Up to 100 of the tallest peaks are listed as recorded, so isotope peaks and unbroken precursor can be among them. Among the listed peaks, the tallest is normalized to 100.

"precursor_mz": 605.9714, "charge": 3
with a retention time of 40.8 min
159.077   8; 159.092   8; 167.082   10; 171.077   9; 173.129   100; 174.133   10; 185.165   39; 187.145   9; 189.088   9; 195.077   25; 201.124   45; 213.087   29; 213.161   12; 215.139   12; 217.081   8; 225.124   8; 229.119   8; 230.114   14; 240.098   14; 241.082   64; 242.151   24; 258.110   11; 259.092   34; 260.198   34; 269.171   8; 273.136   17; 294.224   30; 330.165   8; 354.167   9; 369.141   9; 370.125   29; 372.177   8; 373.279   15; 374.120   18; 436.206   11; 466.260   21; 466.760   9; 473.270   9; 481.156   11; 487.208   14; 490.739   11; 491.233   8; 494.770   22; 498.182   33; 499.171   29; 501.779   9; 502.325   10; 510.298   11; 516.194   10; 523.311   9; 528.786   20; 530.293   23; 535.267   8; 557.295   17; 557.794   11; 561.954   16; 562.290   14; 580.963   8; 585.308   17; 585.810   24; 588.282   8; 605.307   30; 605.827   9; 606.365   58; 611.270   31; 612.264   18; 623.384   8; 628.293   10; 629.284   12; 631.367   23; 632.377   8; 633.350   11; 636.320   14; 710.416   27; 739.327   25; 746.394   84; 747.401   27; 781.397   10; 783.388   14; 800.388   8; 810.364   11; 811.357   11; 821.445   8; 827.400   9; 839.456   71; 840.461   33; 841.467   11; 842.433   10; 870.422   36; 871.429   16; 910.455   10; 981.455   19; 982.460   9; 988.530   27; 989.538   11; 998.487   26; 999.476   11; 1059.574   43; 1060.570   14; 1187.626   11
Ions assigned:
187.15,y3^2+
230.11,a2
240.10,b2-H2O
241.08,b2-NH3
258.11,b2
260.20,y2
354.17,EEL-H2O internal
369.14,b3-H2O
370.13,b3-NH3
372.18,EEL internal
373.28,y3
374.12,DEE internal
487.21,DEEL internal
494.77,y7^2+
498.18,b4-H2O
499.17,b4-NH3
502.33,y4
516.19,b4
530.29,y8^2+
585.31,y9-H2O^2+
585.81,y9-NH3^2+
611.27,b5-H2O
629.28,b5
631.37,y5
739.33,b6-H2O
746.39,y6
747.40,y6 M+1
810.36,b7-H2O
811.36,b7-NH3
988.53,y7
989.54,y7 M+1
1059.57,y8
1060.57,y8 M+1
1187.63,y9
Best candidate: QEEELQAK[+114.0429]DEELLK (0.99)
Molecular formula: C76H126N20O31; Monoisotopic mass: 1814.8898 Da; Error: +1.4 ppm; Bonds covered: 10 of 13; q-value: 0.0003; Taxon: Homo sapiens; Order taken from the database: Q1-E2, L13-K14

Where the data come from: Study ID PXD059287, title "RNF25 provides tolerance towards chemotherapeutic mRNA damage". The specimen is from Homo sapiens. Conditions of this sample: strain: HAP1; material: cells; dose: 5 µM; time: 4 hours; extract: diGly (ubiquitin remnant) peptide enrichment. Protease for the digest: trypsin. Spectra were acquired by HCD fragmentation; the instrument was Q Exactive Plus.